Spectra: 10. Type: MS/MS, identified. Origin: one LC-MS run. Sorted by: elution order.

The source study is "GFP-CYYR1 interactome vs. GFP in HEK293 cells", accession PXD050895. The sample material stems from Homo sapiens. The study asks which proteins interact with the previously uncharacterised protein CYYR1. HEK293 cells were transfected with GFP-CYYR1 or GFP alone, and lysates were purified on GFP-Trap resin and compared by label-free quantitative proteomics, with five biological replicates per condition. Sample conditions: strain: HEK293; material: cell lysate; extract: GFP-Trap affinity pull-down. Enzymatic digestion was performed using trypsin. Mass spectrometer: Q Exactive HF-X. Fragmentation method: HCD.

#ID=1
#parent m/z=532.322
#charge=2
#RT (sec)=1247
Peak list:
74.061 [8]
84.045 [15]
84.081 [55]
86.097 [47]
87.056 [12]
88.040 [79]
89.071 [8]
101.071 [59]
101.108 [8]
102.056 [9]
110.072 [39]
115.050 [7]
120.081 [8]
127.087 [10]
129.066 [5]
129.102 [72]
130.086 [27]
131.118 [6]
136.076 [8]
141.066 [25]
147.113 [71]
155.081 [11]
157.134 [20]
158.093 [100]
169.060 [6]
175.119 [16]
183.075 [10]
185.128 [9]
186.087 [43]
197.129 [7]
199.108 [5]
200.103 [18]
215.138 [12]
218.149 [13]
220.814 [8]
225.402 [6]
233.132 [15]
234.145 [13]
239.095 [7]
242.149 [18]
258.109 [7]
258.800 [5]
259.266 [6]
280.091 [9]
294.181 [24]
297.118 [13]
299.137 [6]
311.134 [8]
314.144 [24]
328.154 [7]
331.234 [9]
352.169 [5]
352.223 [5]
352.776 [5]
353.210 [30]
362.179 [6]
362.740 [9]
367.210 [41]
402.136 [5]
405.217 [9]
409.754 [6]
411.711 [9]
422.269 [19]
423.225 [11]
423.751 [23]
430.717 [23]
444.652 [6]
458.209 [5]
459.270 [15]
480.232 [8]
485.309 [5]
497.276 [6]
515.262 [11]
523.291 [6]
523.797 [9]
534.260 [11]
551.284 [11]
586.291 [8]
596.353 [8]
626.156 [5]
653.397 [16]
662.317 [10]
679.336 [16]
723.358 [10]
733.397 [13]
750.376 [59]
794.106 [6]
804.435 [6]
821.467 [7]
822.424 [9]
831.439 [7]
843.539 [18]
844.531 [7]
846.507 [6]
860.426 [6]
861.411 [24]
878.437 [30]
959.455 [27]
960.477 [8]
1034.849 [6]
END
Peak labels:
147.11  y1
218.15  y2
331.23  y3
129.07  b2
596.35  b6
367.21  b7++
423.75  b8++
459.27  b9++
129.10  y1-H2O
130.09  y1-NH3
233.13  b5-H2O++
101.07  a2
74.06  Imm-T
84.08  Imm-K-NH3
86.10  Imm-L/I
101.11  Imm-K
110.07  Imm-H
Likeliest peptide: AGRTPLHLAK
ID confidence: near certain
Could also be: -
Mods: none
Calculated monoisotopic mass: 1062.6298 Da
Neutral mass: 1062.629 Da
Likely also present: NAQAQQEFK (2+), giving b2 186.09, y2 294.18, b3 314.14, y3 423.23, y4 551.28, y6 750.38, y7 878.44

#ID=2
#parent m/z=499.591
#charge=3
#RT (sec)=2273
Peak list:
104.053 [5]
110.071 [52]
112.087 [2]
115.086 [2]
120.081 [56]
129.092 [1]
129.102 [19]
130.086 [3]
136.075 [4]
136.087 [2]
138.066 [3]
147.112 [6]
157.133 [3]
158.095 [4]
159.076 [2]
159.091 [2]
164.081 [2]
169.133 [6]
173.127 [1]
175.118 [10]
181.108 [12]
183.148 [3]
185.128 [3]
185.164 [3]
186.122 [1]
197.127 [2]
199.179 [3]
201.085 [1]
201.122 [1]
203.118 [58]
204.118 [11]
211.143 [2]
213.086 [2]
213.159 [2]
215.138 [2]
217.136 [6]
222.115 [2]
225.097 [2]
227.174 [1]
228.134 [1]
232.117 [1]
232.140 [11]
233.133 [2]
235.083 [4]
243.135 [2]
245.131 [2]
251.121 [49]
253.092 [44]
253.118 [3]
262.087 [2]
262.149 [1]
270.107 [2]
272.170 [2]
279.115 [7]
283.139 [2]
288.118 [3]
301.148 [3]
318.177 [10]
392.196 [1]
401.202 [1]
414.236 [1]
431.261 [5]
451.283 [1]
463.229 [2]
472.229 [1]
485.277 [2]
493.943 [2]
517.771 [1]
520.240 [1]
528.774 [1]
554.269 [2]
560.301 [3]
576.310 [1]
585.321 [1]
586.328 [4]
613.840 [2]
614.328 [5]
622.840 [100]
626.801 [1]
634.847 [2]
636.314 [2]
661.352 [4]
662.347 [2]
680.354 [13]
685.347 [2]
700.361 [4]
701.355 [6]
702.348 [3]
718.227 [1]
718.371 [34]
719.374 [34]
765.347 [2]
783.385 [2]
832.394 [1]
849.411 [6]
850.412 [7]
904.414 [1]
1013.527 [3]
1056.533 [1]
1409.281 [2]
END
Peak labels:
175.12  y1
232.14  y2
636.31  y5
765.35  y6
517.77  y8++
622.84  y10++
680.35  y11++
253.09  b2
463.23  b4
232.12  b4++
576.31  b5
613.84  y10-H2O++
614.33  y10-NH3++
235.08  b2-H2O
225.10  a2
183.15  internal PL-CO
199.18  internal LL-CO
211.14  internal PL
213.09  internal DP
227.17  internal LL
110.07  Imm-H
112.09  Imm-R-NH3
120.08  Imm-F
Likeliest peptide: HDPLLREFQEGR
ID confidence: near certain
Could also be: -
Mods: none
Calculated monoisotopic mass: 1495.7532 Da
Neutral mass: 1495.751 Da
Likely also present: FMGTELNGK (2+), giving y1 147.11, b2 279.12, y3 318.18, y4 431.26, y5 560.30, y6 661.35, y7 718.37, y8 849.41

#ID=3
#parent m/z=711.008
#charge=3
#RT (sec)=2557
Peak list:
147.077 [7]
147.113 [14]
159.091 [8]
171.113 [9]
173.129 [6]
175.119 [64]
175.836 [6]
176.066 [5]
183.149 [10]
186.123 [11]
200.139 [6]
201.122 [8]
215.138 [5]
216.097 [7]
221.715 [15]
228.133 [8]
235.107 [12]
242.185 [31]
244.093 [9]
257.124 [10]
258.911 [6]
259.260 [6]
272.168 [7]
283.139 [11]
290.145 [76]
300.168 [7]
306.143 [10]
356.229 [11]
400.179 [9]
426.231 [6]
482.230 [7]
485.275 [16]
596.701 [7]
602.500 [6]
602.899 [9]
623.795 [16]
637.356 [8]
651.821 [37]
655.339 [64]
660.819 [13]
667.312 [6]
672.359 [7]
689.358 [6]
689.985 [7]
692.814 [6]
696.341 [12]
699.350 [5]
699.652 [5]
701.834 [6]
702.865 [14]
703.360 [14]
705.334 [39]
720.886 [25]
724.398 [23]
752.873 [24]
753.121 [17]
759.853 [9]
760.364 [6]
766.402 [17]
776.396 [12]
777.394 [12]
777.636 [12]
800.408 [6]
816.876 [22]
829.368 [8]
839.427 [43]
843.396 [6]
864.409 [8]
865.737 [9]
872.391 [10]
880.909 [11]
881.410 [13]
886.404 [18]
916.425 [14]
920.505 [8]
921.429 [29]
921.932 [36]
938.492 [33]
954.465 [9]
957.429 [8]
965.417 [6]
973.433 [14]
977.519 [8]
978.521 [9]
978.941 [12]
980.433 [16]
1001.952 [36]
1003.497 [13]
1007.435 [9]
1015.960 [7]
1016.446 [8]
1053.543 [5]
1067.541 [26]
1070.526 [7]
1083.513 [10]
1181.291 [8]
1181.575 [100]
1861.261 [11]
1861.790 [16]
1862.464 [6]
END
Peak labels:
175.12  y1
290.15  y2
651.82  y10++
759.85  y12++
816.88  y13++
880.91  y14++
916.43  y15++
973.43  y16++
1001.95  y17++
186.12  b2
300.17  b3
829.37  b8
886.40  b9
957.43  b10
1070.53  b11
921.43  b16++
978.94  b17++
872.39  y14-NH3++
283.14  b3-NH3
482.23  b5-NH3
696.34  b7-H2O
272.17  a3
705.33  precursor-NH3+++
244.09  internal DGA
159.09  Imm-W
881.41  y14++ M+1
921.93  b16++ M+1
Likeliest peptide: KGNAQNTDGAIWQWRDDR
ID confidence: near certain
Could also be: -
Mods: none
Calculated monoisotopic mass: 2129.9991 Da
Neutral mass: 2130.002 Da

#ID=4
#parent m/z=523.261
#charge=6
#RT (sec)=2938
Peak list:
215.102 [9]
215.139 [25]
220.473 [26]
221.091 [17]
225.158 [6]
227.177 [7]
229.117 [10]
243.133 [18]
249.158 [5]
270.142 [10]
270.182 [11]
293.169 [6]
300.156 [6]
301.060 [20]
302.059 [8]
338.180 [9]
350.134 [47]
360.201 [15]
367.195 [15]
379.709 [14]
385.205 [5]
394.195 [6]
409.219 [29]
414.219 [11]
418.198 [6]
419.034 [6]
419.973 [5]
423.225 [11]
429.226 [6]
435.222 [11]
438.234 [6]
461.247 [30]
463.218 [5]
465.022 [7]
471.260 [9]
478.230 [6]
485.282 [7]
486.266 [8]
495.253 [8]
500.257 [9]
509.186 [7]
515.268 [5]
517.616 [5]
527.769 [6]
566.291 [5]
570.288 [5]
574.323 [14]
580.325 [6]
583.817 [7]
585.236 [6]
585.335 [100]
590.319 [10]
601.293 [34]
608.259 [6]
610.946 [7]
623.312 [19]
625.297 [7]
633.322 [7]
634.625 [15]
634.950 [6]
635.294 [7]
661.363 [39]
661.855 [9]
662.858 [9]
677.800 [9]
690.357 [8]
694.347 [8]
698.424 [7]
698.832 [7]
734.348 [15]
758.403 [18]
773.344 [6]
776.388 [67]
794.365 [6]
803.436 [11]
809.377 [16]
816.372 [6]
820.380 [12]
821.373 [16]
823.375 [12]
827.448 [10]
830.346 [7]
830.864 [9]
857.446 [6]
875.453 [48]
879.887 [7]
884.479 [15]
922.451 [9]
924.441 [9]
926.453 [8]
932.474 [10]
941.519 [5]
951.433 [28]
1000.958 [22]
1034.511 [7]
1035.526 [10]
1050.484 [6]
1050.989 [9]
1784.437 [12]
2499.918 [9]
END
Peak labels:
367.20  y3
495.25  y4
566.29  y5
623.31  y6
694.35  y7
809.38  y8
922.45  y9
1035.53  y10
243.13  b2
610.95  b17+++
951.43  b18++
634.63  b18+++
1000.96  b19++
1050.48  b20++
478.23  y4-NH3
215.14  a2
1050.99  b20++ M+1
Likeliest peptide: LENAGGDLKDGHHHYEGAVVILDAGAQYGK
ID confidence: very likely
Could also be: -
Mods: none
Calculated monoisotopic mass: 3133.5217 Da
Neutral mass: 3133.522 Da
Likely also present: RLSEDYGVLKTDEGIAYR (4+), giving y2 338.18, y3 409.22, b4 486.27, b5 601.29, b7 821.37, y8 924.44

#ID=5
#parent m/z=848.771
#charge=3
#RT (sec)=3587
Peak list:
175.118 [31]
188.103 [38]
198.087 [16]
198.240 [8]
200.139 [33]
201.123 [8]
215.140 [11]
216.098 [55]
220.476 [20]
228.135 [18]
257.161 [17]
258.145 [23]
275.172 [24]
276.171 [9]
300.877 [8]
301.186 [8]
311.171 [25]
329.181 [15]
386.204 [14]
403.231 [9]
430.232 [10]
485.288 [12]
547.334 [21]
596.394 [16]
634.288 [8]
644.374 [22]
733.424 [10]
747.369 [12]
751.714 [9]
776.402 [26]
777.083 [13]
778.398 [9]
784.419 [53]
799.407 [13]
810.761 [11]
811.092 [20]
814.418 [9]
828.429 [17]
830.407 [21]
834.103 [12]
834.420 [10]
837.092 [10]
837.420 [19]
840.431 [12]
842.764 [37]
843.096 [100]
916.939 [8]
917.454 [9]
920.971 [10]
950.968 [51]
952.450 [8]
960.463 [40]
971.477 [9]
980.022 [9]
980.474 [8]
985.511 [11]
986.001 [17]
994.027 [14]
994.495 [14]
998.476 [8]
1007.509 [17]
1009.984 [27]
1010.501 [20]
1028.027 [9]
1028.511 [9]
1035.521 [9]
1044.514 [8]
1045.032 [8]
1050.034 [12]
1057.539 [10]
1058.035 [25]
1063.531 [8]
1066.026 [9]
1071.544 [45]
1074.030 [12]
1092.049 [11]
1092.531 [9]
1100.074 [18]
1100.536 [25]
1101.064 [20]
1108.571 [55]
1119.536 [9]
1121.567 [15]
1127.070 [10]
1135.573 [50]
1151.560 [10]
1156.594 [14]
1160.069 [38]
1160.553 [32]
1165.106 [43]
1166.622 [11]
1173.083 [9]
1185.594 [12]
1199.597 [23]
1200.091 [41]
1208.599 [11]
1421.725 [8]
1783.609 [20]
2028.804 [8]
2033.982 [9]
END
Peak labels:
275.17  y2
403.23  y3
644.37  y5
828.43  y13++
994.03  y16++
1058.04  y17++
1108.57  y18++
1165.11  y19++
810.76  y20+++
216.10  b2
329.18  b3
430.23  b4
950.97  b16++
1007.51  b17++
1071.54  b18++
1135.57  b19++
1199.60  b20++
257.16  y2-H2O
258.15  y2-NH3
386.20  y3-NH3
985.51  y16-NH3++
1100.07  y18-NH3++
1156.59  y19-NH3++
198.09  b2-H2O
311.17  b3-H2O
1127.07  b19-NH3++
188.10  a2
301.19  a3
842.76  precursor-H2O+++
843.10  precursor-NH3+++
200.14  internal NL-CO
215.14  internal TL
228.14  internal NL
811.09  y20+++ M+1
1200.09  b20++ M+1
Likeliest peptide: NTLTQTTENLRRVEEDIQQQK
ID confidence: near certain
Could also be: -
Mods: none
Calculated monoisotopic mass: 2543.2940 Da
Neutral mass: 2543.291 Da

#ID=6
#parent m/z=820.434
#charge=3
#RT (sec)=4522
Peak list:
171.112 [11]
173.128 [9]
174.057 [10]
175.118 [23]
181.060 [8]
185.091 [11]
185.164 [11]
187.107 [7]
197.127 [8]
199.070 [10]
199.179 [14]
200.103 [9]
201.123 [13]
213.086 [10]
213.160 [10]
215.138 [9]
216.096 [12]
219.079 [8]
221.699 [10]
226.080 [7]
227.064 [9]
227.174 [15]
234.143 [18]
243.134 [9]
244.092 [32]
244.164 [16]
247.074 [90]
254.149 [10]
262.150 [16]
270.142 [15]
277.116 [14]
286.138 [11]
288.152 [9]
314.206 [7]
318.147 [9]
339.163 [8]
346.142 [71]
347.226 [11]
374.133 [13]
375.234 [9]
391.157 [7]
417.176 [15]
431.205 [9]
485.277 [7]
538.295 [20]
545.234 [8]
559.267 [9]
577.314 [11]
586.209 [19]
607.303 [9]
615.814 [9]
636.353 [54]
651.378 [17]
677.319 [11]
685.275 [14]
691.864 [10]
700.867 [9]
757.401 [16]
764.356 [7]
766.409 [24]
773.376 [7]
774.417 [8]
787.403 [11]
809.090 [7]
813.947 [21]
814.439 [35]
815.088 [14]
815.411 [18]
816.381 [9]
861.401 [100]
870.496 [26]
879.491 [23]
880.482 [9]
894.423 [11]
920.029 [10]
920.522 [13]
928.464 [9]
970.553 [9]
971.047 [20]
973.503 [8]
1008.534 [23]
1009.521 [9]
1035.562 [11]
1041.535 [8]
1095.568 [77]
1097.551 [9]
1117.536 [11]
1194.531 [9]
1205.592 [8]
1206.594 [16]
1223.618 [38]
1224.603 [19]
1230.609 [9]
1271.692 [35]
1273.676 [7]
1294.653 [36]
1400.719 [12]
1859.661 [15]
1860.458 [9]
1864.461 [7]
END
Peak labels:
234.14  y2
347.23  y3
577.31  y5
1271.69  y12
636.35  y12++
1400.72  y13
700.87  y13++
757.40  y14++
813.95  y15++
870.50  y16++
920.03  y17++
970.55  y18++
244.09  b2
391.16  b3
691.86  y13-H2O++
226.08  b2-H2O
227.06  b2-NH3
374.13  b3-NH3
816.38  b7-NH3
928.46  b8-H2O
1041.54  b9-H2O
216.10  a2
814.44  precursor-H2O+++
314.21  internal TVL
971.05  y18++ M+1
Likeliest peptide: QDFETVLLLEPGNKQAVTELSK
ID confidence: very likely
Could also be: -
Mods: none
Calculated monoisotopic mass: 2458.2955 Da
Neutral mass: 2458.280 Da
Likely also present: MDVAQSELDIYLSR (2+), giving y1 175.12, b2 247.07, y2 262.15, b3 346.14, y3 375.23, b4 417.18, y4 538.30, b5 545.23, y5 651.38, y6 766.41, y7 879.49, y8 1008.53, y9 1095.57, y10 1223.62, y11 1294.65

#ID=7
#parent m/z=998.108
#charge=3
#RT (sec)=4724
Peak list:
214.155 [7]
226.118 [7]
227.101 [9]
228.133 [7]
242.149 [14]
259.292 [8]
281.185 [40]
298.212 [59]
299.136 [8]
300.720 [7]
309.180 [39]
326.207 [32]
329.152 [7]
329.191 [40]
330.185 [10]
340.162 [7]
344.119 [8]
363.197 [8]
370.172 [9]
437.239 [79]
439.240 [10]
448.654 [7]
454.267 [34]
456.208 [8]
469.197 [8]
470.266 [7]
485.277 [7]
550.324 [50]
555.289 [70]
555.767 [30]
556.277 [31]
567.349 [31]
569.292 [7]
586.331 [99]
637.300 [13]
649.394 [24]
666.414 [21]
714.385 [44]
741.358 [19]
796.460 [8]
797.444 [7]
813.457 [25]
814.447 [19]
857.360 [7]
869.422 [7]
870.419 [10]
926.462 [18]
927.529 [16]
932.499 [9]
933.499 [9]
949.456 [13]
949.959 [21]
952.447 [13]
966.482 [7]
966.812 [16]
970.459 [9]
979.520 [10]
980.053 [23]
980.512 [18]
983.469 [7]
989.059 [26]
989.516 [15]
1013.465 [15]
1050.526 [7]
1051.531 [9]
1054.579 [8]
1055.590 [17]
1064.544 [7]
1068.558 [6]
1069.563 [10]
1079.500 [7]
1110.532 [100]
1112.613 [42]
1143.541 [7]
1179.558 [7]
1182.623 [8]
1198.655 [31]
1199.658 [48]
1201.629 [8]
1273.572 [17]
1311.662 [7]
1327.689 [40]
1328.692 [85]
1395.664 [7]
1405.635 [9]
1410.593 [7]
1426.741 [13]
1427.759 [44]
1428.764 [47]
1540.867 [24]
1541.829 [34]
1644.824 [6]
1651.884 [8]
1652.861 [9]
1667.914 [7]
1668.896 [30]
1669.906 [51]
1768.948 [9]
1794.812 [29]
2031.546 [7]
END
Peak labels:
329.19  y3
555.29  y5
741.36  y6
869.42  y8
926.46  y9
1013.47  y10
1110.53  y11
555.77  y11++
1273.57  y12
637.30  y12++
340.16  b5
469.20  b6
857.36  b9
970.46  b10
952.45  b10-H2O
Likeliest peptide: GGGPAETTWLGEGGGGDGYYPSGGAWPEPGR
ID confidence: very likely
Could also be: -
Mods: none
Calculated monoisotopic mass: 2991.3060 Da
Neutral mass: 2991.302 Da

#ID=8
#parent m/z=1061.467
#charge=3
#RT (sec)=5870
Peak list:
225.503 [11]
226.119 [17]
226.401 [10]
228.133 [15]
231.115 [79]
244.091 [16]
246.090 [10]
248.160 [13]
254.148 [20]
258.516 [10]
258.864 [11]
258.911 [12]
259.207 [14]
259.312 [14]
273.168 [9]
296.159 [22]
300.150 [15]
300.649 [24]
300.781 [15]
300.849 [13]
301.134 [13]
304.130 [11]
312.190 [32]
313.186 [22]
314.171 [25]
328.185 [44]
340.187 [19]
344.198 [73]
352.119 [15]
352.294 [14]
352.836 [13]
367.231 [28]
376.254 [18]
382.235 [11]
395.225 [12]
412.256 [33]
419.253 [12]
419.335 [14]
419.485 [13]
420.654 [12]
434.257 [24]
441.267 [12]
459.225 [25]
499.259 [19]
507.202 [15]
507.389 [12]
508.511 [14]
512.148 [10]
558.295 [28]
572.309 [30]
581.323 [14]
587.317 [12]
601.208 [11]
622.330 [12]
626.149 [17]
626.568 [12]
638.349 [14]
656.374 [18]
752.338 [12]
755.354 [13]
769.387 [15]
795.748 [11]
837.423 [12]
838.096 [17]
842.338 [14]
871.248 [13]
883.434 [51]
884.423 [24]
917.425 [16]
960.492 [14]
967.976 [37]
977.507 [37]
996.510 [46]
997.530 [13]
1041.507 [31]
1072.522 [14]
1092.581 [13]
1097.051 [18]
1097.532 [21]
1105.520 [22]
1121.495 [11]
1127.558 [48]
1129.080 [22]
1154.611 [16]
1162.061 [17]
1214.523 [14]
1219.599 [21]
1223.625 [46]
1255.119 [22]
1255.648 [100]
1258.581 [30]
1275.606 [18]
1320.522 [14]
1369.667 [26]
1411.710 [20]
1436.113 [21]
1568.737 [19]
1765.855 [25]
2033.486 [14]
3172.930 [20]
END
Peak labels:
248.16  y2
376.25  y3
638.35  y5
769.39  y6
883.43  y7
996.51  y8
1127.56  y9
296.16  b3
395.23  b4
1369.67  y11-H2O
367.23  a4
Likeliest peptide: (-17.03)-QALVNCNWSSFNDETCLM(+15.99)MINMFDKTK
ID confidence: very likely
Could also be: -
Mods: cyclisation to pyroglutamate on the N-terminus and oxidation on M18
Calculated monoisotopic mass: 3181.3687 Da
Neutral mass: 3181.379 Da

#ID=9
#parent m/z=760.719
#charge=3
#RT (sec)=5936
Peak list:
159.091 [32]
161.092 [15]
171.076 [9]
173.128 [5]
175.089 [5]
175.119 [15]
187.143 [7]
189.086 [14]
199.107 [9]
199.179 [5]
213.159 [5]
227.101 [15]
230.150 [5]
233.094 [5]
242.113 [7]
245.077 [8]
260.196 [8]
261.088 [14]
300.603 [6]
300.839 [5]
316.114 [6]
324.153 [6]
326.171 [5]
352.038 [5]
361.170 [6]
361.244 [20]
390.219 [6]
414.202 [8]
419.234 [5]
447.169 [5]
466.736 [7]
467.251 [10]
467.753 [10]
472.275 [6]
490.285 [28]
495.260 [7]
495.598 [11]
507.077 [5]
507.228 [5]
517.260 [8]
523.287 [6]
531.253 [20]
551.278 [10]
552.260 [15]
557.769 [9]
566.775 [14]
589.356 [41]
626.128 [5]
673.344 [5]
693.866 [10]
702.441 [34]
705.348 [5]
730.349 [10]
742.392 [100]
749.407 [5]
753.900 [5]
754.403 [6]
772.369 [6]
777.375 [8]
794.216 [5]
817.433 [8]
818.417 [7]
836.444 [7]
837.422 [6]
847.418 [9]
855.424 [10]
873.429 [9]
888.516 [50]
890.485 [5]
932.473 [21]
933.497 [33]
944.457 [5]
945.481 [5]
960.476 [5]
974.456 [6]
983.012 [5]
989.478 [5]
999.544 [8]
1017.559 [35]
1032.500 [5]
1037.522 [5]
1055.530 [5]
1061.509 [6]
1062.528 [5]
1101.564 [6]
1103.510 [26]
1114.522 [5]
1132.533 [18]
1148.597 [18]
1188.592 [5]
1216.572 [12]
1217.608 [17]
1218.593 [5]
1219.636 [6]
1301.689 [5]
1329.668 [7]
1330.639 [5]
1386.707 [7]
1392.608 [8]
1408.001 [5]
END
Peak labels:
260.20  y2
361.24  y3
490.29  y4
589.36  y5
702.44  y6
888.52  y7
1017.56  y8
1148.60  y9
1219.64  y10
189.09  b2
361.17  b4
817.43  b9
932.47  b10
466.74  b10++
1061.51  b11
531.25  b11++
1132.53  b12
566.78  b12++
472.28  y4-H2O
999.54  y8-H2O
1037.52  y19-H2O++
171.08  b2-H2O
242.11  b3-H2O
1114.52  b12-H2O
557.77  b12-H2O++
161.09  a2
213.16  internal LV
230.15  internal TK
233.09  internal ME-CO
245.08  internal DE
261.09  internal ME
316.11  internal DEA
447.17  internal MEW
159.09  Imm-W
Likeliest peptide: TSATKGTGLDEAMEWLVETLK
ID confidence: near certain
Could also be: -
Mods: none
Calculated monoisotopic mass: 2279.1355 Da
Neutral mass: 2279.135 Da

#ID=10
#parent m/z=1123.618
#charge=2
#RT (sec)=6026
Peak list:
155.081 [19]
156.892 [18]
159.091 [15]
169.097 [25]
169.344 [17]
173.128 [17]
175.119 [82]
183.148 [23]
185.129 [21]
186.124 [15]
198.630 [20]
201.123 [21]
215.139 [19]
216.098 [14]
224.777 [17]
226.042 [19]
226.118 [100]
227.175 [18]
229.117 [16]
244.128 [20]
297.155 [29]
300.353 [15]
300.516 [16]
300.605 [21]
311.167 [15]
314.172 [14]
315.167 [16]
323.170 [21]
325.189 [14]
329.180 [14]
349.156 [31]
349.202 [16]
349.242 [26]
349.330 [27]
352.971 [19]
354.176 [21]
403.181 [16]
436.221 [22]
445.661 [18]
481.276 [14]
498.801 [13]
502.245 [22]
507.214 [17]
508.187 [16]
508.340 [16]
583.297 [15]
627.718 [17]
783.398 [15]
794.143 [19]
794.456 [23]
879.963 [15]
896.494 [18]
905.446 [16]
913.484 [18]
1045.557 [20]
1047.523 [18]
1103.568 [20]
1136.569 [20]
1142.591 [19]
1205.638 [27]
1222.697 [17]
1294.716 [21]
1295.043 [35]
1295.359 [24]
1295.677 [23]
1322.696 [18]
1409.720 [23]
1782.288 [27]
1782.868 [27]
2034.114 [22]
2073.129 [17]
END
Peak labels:
175.12  y1
1222.70  y11
436.22  b5
583.30  b6
783.40  b8
896.49  b9
Likeliest peptide: (-17.03)-QGVPAFTVLQPEGPLAVLRDR
ID confidence: very likely
Could also be: -
Mods: cyclisation to pyroglutamate on the N-terminus
Calculated monoisotopic mass: 2245.2219 Da
Neutral mass: 2245.221 Da